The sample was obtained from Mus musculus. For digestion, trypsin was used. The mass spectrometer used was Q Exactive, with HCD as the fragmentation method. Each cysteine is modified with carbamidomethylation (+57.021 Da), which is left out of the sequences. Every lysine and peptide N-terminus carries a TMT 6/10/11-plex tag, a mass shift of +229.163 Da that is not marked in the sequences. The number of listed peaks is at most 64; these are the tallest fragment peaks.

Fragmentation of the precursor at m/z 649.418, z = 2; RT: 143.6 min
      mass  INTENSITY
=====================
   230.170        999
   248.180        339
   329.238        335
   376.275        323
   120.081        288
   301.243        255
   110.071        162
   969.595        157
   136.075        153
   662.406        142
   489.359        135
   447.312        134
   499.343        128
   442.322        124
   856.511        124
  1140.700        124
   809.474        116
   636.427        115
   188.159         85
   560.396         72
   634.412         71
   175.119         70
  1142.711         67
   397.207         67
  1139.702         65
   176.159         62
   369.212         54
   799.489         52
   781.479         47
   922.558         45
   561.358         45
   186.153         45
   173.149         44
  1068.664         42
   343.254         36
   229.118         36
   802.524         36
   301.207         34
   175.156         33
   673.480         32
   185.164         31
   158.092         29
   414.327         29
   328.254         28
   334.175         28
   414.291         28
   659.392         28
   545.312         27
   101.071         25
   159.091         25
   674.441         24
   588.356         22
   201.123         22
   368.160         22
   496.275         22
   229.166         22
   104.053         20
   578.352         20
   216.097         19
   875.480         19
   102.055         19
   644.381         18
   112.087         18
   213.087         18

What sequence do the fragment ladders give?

At charge 2+, a precursor m/z of 649.418 gives a neutral mass of 1296.821 Da.

We read the y series from the C-terminus, starting from water plus a proton (19.018):
y1 376.275: +357.257 = K(+229.16)
y2 489.359: +113.084 = L/I
y3 636.427: +147.068 = F
y4 799.489: +163.062 = Y
y5 856.511: +57.022 = G
y6 969.595: +113.084 = L/I
From the end of the y ladder to the whole peptide (MH+): 328.23 = V with the terminal +229.16

The b ladder begins at 1.007 (a proton) and is read from the N-terminus:
b1 329.238: +328.231 = V with the terminal +229.16
b2 442.322: +113.084 = L/I
b3 499.343: +57.021 = G
b4 662.406: +163.063 = Y
b5 809.474: +147.068 = F
b6 922.558: +113.084 = L/I
Delta (MH+ - H2O - last b): 357.26 = K(+229.16)

With a calculated mass of 1296.821 Da, VLGYFLK is the matched peptide. Telling L from I takes more than these masses.

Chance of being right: 99%
Assigned peaks:
ion	m/z
F immonium	120.081
Y immonium	136.075
cleaved tag	230.170
a1	301.243
b1	329.238
internal LGY	334.175
internal GYF	368.160
y1	376.275
a2	414.327
b2	442.322
y2	489.359
b3	499.343
a4	634.412
y3	636.427
b4	662.406
y4-H2O	781.479
y4	799.489
b5	809.474
y5	856.511
b6	922.558
y6	969.595